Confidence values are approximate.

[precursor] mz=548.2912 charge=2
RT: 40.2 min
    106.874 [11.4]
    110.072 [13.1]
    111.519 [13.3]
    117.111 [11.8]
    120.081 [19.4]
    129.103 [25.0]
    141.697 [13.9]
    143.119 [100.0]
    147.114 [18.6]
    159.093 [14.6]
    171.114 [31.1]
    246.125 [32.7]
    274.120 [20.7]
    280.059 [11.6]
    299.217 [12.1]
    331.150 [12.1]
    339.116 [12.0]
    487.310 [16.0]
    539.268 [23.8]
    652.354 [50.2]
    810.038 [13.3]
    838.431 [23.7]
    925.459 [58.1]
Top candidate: GLSWLNFMK (firm, 99%)
Mods: none
Monoisotopic mass: 1094.5583 Da
Organism: Acididesulfobacillus acetoxydans
Order not shown by the fragments: G1-L2, N6-M8
Fragment matches: 120.081 -> Imm-F, 129.103 -> y1-H2O, 143.119 -> a2, 147.114 -> y1, 159.093 -> Imm-W, 171.114 -> b2, 246.125 -> internal SW-CO, 274.120 -> internal SW, 539.268 -> y4, 652.354 -> y5, 838.431 -> y6, 925.459 -> y7

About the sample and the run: In terms of species, the sample is from Acididesulfobacillus acetoxydans. Conditions of this sample: strain: DSM 29876; material: cells; medium: anoxic basal medium with glycerol and yeast extract; time: mid-exponential phase; treatment: nitrate as electron acceptor (20 mM nitrate). Proteins were subjected to digestion with trypsin. MS instrument: Orbitrap Exploris 480 | fragmentation: HCD.